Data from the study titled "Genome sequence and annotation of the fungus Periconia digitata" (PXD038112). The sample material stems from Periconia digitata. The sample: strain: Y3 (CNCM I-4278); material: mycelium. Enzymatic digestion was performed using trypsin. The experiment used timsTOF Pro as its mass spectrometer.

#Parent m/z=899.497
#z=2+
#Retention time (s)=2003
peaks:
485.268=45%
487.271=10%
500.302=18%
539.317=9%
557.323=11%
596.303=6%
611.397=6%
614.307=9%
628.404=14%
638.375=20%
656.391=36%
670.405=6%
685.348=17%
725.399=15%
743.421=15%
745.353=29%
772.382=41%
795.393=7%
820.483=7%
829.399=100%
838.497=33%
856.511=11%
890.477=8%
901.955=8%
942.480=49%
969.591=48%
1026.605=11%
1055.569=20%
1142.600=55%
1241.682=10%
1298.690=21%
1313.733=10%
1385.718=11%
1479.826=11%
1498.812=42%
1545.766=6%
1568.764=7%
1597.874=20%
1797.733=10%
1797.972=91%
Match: TVVLSGVSLIGSAEPSPGK
ID confidence: 99%
Alternative assignments: nothing close
Modifications: none; Formula: C79H136N20O27; Calculated mass: 1796.9884 Da; Intensity explained: 75%; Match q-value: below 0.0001; Protein match: 2-dehydropantoate 2-reductase (PDIGIT_LOCUS8525, A0A9W4UJK6); Measured neutral mass: 1796.979 Da
Peak assignments: 485.27 y(5) | 614.31 y(6) +E | 685.35 y(7) +A | 772.38 y(8) +S | 829.40 y(9) +G | 942.48 y(10) +I | 1055.57 y(11) +L | 1142.60 y(12) +S | 1241.68 y(13) +V | 1298.69 y(14) +G | 1385.72 y(15) +S | 1498.81 y(16) +L | 1597.87 y(17) +V | 500.30 b(5) | 557.32 b(6) +G | 656.39 b(7) +V | 743.42 b(8) +S | 856.51 b(9) +L | 969.59 b(10) +I | 1026.61 b(11) +G | 1313.73 b(14) +SAE | 596.30 y(6)-H2O | 539.32 b(6)-H2O | 638.38 b(7)-H2O | 838.50 b(9)-H2O | 890.48 prec-H2O++